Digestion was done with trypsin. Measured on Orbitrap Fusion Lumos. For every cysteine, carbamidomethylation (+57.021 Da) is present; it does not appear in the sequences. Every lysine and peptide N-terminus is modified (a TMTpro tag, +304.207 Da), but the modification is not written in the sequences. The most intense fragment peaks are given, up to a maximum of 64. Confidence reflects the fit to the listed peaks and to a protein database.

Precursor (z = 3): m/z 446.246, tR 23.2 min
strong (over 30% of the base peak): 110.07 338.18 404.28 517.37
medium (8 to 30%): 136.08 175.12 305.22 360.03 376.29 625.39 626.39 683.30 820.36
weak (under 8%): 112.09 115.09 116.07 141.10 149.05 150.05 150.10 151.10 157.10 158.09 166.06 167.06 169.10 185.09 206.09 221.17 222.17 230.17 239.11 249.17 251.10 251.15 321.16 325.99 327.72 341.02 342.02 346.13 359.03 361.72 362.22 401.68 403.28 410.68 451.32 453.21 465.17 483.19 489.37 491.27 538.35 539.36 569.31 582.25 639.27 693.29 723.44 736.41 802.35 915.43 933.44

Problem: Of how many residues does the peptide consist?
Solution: Residues: 8.

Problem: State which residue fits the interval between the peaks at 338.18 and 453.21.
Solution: The difference is 115.03, which corresponds to aspartate (D), residue mass 115.03.

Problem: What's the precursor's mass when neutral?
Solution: It is 1335.716 Da, since (m/z − 1.00728) × 3 gives that value.

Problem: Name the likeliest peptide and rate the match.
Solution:
* VIHTEDYR	99%

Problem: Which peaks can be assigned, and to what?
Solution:
y1 175.12
y2 338.18
y3 453.21
y4 582.25
y5 683.30
y6 820.36
y6^2 410.68
y7 933.44
b1 404.28
b2 517.37
b3^2 327.72
y1-NH3 158.09
y2-NH3 321.16
y6-H2O 802.35
y6-H2O^2 401.68
y7-H2O 915.43
b6-H2O^2 491.27
a1 376.29
a2 489.37
internal HT 239.11
internal IH 251.15
internal TED 346.13
internal HTED 483.19
immonium H 110.07
immonium R-NH3 112.09
immonium Y 136.08
intact tag 305.22

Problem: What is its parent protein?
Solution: Tyrosine-protein phosphatase non-receptor type 5 (Ptpn5, P54830), residues 405 to 412.

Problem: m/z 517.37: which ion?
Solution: The peak at m/z 517.37 belongs to b2, i.e. the first 2 residues (VI), charge 1+.